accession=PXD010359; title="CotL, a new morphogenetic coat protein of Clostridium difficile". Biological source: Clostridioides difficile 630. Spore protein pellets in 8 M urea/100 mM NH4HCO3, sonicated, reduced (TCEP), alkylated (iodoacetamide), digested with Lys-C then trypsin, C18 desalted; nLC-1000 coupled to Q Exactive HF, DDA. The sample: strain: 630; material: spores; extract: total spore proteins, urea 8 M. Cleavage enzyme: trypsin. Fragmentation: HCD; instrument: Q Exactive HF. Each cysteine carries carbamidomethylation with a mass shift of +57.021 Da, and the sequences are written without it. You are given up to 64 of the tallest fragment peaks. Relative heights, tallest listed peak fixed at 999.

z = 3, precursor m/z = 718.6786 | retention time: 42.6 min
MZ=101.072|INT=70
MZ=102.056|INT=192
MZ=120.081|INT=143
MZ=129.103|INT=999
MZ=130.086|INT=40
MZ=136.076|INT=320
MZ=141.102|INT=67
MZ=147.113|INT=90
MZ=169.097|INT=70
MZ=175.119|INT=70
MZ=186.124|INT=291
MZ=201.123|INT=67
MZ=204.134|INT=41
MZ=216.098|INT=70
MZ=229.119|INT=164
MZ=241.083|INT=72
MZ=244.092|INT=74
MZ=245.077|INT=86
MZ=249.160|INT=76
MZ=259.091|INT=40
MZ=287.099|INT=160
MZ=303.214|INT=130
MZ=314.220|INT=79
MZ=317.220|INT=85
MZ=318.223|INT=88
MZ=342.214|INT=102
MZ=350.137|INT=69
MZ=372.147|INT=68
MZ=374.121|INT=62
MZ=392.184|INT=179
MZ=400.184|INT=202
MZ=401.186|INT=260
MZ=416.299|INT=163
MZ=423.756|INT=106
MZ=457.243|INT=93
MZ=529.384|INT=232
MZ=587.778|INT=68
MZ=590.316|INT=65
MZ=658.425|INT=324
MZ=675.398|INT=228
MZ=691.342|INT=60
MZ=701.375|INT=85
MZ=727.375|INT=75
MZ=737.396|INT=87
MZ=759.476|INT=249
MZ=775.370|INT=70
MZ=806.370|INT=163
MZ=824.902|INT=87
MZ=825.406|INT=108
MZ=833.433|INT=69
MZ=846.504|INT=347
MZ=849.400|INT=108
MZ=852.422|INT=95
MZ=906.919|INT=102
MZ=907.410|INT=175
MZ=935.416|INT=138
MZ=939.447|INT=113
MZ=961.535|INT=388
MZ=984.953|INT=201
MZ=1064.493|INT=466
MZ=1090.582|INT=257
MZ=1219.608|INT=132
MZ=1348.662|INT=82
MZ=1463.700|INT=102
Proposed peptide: GKGVDSFDEEEDSTEIIRK
Confidence: 0.99
Other candidates: none
Theoretical neutral mass: 2153.0124 Da
Mass error: +0.7 ppm
Matched intensity: 60%
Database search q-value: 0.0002
Taxon: Clostridioides difficile
Observed mass: 2153.014 Da
Peak labels:
MZ=101.072|INT=70 = ?
MZ=102.056|INT=192 = immonium E
MZ=120.081|INT=143 = immonium F
MZ=129.103|INT=999 = y1-H2O
MZ=130.086|INT=40 = y1-NH3
MZ=136.076|INT=320 = ?
MZ=141.102|INT=67 = ?
MZ=147.113|INT=90 = y1
MZ=169.097|INT=70 = b2-NH3
MZ=175.119|INT=70 = ?
MZ=186.124|INT=291 = b2
MZ=201.123|INT=67 = ?
MZ=204.134|INT=41 = ?
MZ=216.098|INT=70 = ?
MZ=229.119|INT=164 = ?
MZ=241.083|INT=72 = int(EE-H2O)
MZ=244.092|INT=74 = ?
MZ=245.077|INT=86 = int(DE)
MZ=249.160|INT=76 = ?
MZ=259.091|INT=40 = int(EE)
MZ=287.099|INT=160 = ?
MZ=303.214|INT=130 = y2
MZ=314.220|INT=79 = a4
MZ=317.220|INT=85 = ?
MZ=318.223|INT=88 = ?
MZ=342.214|INT=102 = b4
MZ=350.137|INT=69 = int(DSF)
MZ=372.147|INT=68 = ?
MZ=374.121|INT=62 = int(DEE)
MZ=392.184|INT=179 = ?
MZ=400.184|INT=202 = ?
MZ=401.186|INT=260 = ?
MZ=416.299|INT=163 = y3
MZ=423.756|INT=106 = y7++
MZ=457.243|INT=93 = b5
MZ=529.384|INT=232 = y4
MZ=587.778|INT=68 = ?
MZ=590.316|INT=65 = ?
MZ=658.425|INT=324 = y5
MZ=675.398|INT=228 = ?
MZ=691.342|INT=60 = b7
MZ=701.375|INT=85 = ?
MZ=727.375|INT=75 = ?
MZ=737.396|INT=87 = ?
MZ=759.476|INT=249 = y6
MZ=775.370|INT=70 = ?
MZ=806.370|INT=163 = b8
MZ=824.902|INT=87 = ?
MZ=825.406|INT=108 = ?
MZ=833.433|INT=69 = ?
MZ=846.504|INT=347 = y7
MZ=849.400|INT=108 = y14++
MZ=852.422|INT=95 = ?
MZ=906.919|INT=102 = y15++
MZ=907.410|INT=175 = ?
MZ=935.416|INT=138 = b9
MZ=939.447|INT=113 = ?
MZ=961.535|INT=388 = y8
MZ=984.953|INT=201 = y17++
MZ=1064.493|INT=466 = ?
MZ=1090.582|INT=257 = y9
MZ=1219.608|INT=132 = y10
MZ=1348.662|INT=82 = y11
MZ=1463.700|INT=102 = y12